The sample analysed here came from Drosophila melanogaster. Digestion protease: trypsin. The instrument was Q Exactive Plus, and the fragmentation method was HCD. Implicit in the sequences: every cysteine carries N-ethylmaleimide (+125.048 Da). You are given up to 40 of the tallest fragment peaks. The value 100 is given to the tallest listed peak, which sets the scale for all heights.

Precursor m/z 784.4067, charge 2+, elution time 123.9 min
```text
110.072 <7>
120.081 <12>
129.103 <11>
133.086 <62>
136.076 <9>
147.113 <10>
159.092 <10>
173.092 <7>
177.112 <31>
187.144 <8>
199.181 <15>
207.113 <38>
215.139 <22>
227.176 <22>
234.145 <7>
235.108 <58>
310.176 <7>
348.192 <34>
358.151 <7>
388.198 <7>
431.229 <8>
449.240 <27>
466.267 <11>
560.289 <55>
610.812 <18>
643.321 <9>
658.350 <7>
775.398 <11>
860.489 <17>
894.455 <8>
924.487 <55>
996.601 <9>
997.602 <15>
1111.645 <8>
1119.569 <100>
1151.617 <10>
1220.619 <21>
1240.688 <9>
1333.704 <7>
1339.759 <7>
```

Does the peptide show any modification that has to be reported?
Yes, modified as follows: deamidation on N10.

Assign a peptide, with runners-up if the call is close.
SFLTPQDVVN[Deamidated]GVYK
Confidence in the match: probable, 95%
Other possibilities: none in contention

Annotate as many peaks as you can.
147.113 y1 | 310.176 y2 | 466.267 y4 | 894.455 y8 | 1119.569 y10 | 560.289 y10^2 | 1220.619 y11 | 610.812 y11^2 | 1333.704 y12 | 235.108 b2 | 348.192 b3 | 449.240 b4 | 129.103 y1-H2O | 658.350 y12-H2O^2 | 431.229 b4-H2O | 207.113 a2 | 775.398 p-H2O^2 | 187.144 LT-CO internal | 215.139 LT internal | 120.081 immonium F | 136.076 immonium Y

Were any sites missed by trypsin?
No missed cleavages.

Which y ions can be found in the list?
y1, y2, y4, y8, y10, y11 and y12.

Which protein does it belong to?
SD23213p (Fim-RD, D0IQI3), residues 348 to 361; number of other genes with the same peptide: 2.